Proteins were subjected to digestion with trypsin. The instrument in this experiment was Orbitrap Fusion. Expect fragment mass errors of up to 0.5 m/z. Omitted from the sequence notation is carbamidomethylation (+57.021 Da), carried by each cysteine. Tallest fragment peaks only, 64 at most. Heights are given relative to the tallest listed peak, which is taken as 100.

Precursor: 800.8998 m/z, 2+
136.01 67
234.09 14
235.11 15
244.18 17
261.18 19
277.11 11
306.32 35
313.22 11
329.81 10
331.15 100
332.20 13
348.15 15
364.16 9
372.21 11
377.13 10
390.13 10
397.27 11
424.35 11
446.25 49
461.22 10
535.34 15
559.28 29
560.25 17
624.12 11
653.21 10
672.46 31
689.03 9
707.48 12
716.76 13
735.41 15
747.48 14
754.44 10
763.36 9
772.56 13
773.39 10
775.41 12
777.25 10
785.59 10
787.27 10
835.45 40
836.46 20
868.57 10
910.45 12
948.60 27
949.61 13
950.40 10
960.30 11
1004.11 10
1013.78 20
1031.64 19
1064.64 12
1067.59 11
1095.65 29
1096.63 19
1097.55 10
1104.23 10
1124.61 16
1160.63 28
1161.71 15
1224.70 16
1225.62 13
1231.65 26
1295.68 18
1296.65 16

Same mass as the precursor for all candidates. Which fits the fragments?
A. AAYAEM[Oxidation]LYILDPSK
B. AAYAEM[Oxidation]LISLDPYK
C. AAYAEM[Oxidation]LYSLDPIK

The answer is AAYAEM[Oxidation]LYILDPSK, option A. b and y ions matched to peaks: 13 for A, 8 for B and 9 for C.

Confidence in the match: 0.99
Assigned peaks:
331.15: y3
136.01: immonium Y
446.25: y4
835.45: y7
306.32: b3
672.46: y6
559.28: y5
1095.65: y9
948.60: y8
836.46: y7 isotope
1096.63: y9 isotope
1295.68: y11
1224.70: y10
1296.65: y11 isotope
234.09: y2
1225.62: y10 isotope
949.61: y8 isotope
313.22: y3-H2O
377.13: b4
653.21: b6